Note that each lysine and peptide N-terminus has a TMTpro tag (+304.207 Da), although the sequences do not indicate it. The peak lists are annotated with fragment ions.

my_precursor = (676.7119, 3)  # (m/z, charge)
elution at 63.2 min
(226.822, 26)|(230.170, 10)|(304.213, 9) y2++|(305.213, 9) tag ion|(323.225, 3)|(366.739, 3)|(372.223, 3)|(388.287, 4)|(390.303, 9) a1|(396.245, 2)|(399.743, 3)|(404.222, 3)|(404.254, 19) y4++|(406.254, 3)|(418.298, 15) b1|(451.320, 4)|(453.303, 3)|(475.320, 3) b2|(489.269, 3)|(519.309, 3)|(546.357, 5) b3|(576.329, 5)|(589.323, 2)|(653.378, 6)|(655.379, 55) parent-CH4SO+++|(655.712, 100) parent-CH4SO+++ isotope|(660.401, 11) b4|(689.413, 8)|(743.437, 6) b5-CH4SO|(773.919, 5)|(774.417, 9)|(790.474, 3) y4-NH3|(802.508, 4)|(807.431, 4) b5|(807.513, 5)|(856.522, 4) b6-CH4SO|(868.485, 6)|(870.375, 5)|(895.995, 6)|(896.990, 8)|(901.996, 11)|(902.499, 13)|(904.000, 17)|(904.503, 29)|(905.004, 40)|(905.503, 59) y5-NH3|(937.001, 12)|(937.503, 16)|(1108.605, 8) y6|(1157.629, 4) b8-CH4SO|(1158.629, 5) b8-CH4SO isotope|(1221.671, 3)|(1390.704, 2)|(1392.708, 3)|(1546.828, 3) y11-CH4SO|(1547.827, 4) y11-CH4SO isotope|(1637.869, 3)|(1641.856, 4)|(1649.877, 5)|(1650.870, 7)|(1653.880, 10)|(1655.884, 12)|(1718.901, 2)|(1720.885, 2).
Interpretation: IGANM[Oxidation]IWDAEKR
Chance of being right: 0.99
Theoretical neutral mass: 2027.1119 Da | Share of listed intensity explained: 50% | Bond coverage: 8 of 11 | Precursor neutral mass: 2027.114 Da

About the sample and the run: Proteins were cut into peptides with trypsin. Instrument for these spectra: Orbitrap Fusion Lumos.